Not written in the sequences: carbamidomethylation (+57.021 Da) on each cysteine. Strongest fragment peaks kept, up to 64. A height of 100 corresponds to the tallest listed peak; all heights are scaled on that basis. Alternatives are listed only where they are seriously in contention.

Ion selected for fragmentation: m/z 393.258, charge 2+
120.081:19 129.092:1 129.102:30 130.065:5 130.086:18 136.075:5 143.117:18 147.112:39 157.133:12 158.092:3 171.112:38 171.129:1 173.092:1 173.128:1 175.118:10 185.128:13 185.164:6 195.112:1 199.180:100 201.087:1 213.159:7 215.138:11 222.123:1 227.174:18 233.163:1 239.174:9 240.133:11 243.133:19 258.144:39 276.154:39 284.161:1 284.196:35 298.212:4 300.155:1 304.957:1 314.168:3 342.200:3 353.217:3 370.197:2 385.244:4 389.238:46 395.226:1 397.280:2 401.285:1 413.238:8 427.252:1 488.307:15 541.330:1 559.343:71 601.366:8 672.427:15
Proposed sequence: LIAVLEK (confidence 0.60); else LLAVLEK (confidence 0.35)
I/L variants: identical fragment masses.
Ion assignments for the first candidate: y1-H2O at 129.10, y1-NH3 at 130.09, internal AV-CO at 143.12, y1 at 147.11, internal IA-CO at 157.13, internal AV at 171.11, internal IA at 185.13, internal VL-CO at 185.16, a2 at 199.18, internal VL at 213.16, internal LE-CO at 215.14, b2 at 227.17, internal LE at 243.13, y2-H2O at 258.14, y2 at 276.15, internal IAV at 284.20, b3 at 298.21, internal VLE at 342.20, y3 at 389.24, b4 at 397.28, internal AVLE at 413.24, y4 at 488.31, y5-H2O at 541.33, y5 at 559.34, y6 at 672.43

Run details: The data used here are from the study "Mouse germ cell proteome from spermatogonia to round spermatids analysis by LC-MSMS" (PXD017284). The biological material was derived from Mus musculus. The sample: material: male germ cells; fraction: fraction 4. Cleaved with trypsin. MS instrument: Q Exactive HF | fragmentation: HCD.